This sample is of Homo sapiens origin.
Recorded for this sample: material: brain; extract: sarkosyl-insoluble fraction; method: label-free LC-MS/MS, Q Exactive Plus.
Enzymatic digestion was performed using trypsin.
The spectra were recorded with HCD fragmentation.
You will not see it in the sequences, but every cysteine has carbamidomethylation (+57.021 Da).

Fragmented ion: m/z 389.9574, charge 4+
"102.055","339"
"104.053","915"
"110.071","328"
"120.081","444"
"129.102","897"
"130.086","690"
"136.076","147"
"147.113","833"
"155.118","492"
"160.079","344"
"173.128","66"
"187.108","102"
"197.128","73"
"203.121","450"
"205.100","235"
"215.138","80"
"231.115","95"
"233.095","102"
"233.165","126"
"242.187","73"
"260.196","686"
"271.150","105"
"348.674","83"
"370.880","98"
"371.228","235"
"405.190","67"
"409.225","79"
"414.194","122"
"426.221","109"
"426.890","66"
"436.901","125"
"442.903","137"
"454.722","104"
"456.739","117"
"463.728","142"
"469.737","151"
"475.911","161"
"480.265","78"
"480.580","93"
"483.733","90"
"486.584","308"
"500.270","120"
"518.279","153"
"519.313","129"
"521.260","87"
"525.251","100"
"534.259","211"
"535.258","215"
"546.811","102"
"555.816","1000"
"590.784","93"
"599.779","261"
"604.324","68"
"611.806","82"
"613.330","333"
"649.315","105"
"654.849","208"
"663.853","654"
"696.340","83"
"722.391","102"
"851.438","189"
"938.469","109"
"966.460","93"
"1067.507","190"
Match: VMTDHRVSLEELK, probability 99%
Mods: none
Chemical formula: C66H113N19O22S
Calculated mass: 1555.8028 Da
Precursor error: -1.5 ppm
Source protein: RB1-inducible coiled-coil protein 1 (RB1CC1, Q8TDY2)
Organism: Homo sapiens
Interpreted peaks: E immonium (102.055), M immonium (104.053), H immonium (110.071), y1-H2O (129.102), y1-NH3 (130.086), y1 (147.113), int. VS (187.108), a2 (203.121), int. MT-CO (205.100), b2 (231.115), int. MT (233.095), y2-H2O (242.187), y2 (260.196), y9^3 (370.880), y3-H2O (371.228), y10^3 (409.225), y11^3 (442.903), b8-H2O^2 (454.722), b8^2 (463.728), int. HRVS (480.265), y12^3 (486.584), y4-H2O (500.270), y4 (518.279), y9-H2O^2 (546.811), y9^2 (555.816), y10-H2O^2 (604.324), y10^2 (613.330), b11^2 (649.315), y11-H2O^2 (654.849), y11^2 (663.853)